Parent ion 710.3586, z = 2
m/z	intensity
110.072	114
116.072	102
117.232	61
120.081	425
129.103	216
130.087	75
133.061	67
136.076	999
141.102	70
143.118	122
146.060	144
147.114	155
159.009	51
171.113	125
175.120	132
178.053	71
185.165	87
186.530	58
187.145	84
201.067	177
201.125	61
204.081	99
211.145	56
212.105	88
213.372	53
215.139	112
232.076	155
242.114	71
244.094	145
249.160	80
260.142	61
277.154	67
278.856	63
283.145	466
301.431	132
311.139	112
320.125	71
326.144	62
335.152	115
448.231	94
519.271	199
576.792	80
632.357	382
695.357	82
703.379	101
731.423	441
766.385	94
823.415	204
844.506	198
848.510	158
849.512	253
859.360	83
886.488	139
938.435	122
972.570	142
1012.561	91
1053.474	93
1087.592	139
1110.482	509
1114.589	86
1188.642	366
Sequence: AC[Carbamidomethyl]TDQLVLAIC[Carbamidomethyl]R
Assignment confidence: 99%
Modified residues: carbamidomethylation on C2 and carbamidomethylation on C11 | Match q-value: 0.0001 | Taxon: Danio rerio | Measured neutral mass: 1418.703 Da | Residues the ladder does not order: A1-C2
Marked peaks: 175.120 y(1), 204.081 a(2), 232.076 b(2), 335.152 y(2), 448.231 y(3), 519.271 y(4), 632.357 y(5), 731.423 y(6), 844.506 y(7), 972.570 y(8), 1087.592 y(9), 1188.642 y(10)
Further peaks fit a co-eluting peptide: YFGDDGAFQC[Carbamidomethyl]LK, charge 2, m/z 710.81; its peaks: 147.114 y(1), 311.139 b(2), 695.357 y(5), 823.415 y(7), 938.435 y(8), 1053.474 y(9)

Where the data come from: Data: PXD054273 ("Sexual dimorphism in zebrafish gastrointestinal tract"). Sample source (organism): Danio rerio. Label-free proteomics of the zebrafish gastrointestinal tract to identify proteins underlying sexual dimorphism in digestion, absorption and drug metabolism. The sample: material: gastrointestinal tract. Digested with trypsin. The instrument was Q Exactive HF, and the fragmentation method was HCD.